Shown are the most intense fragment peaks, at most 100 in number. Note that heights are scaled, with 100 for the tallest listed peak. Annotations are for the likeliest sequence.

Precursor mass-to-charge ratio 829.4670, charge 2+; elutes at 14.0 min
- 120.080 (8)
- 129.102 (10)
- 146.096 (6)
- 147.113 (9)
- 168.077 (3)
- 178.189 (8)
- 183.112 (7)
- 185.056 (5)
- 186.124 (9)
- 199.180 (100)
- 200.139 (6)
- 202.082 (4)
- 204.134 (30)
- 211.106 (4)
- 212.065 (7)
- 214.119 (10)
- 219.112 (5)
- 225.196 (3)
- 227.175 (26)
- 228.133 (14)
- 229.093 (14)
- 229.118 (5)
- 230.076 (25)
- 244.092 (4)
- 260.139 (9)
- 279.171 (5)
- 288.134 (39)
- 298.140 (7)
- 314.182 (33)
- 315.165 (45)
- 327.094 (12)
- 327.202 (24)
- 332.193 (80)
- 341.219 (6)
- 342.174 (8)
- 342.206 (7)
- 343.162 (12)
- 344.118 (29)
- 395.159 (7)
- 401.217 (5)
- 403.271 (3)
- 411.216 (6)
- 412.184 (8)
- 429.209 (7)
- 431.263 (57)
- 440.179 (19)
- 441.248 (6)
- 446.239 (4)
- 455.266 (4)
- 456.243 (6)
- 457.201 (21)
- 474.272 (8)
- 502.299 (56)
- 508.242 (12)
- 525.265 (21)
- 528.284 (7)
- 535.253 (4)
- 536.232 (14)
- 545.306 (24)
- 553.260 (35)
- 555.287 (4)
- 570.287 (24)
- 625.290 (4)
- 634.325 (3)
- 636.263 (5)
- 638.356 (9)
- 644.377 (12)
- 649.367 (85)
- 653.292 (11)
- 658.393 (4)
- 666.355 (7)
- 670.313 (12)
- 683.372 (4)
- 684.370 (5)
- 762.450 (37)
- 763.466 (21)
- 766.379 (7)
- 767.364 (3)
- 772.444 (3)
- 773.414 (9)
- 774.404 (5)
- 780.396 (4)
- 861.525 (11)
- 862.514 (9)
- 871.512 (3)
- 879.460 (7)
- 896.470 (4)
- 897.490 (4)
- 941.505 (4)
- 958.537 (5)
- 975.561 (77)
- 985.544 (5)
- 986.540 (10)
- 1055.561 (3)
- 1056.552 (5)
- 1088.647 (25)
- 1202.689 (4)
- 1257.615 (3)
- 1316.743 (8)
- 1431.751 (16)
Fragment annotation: a2 at 199.180, y6 at 649.367, y3 at 332.193, y9 at 975.561, y4 at 431.263, y5 at 502.299, y3-NH3 at 315.165, y7 at 762.450, b5-NH3 at 553.260, y3-H2O at 314.182, y2 at 204.134, int(DNN) at 344.118, b2 at 227.175, int(DN) at 230.076, y10 at 1088.647, int(INV) at 327.202, b5 at 570.287, int(IDNN) at 457.201, y13 at 1431.751, int(NI) at 228.133, int(NN) at 229.093, int(IDN) at 343.162, y8 at 861.525, int(NV) at 214.119, y1-H2O at 129.102, y2-H2O at 186.124, y1 at 147.113, int(NVIF) at 474.272, y12 at 1316.743, imm. F at 120.080, int(NNI) at 342.174, b3 at 342.206, b8-NH3 at 879.460, int(NI-CO) at 200.139, int(NINV) at 441.248, b4 at 456.243, int(ID) at 229.118, int(FA) at 219.112, y9-NH3 at 958.537, int(DN-CO) at 202.082, int(FAVQ) at 446.239, b6 at 683.372, b7-NH3 at 780.396, y11 at 1202.689
Best hit: LIDNNINVIFAVQGK
Certainty: secure
Molecular formula: C75H124N20O22
Calculated mass: 1656.9199 Da
Precursor mass error: -0.3 ppm
Explained intensity: 70%
Precursor neutral mass: 1656.919 Da
Residues whose order the peaks leave open: none

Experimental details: Experimental condition: material: cells. Proteins were cut into peptides with trypsin. MS used: Orbitrap Fusion Lumos.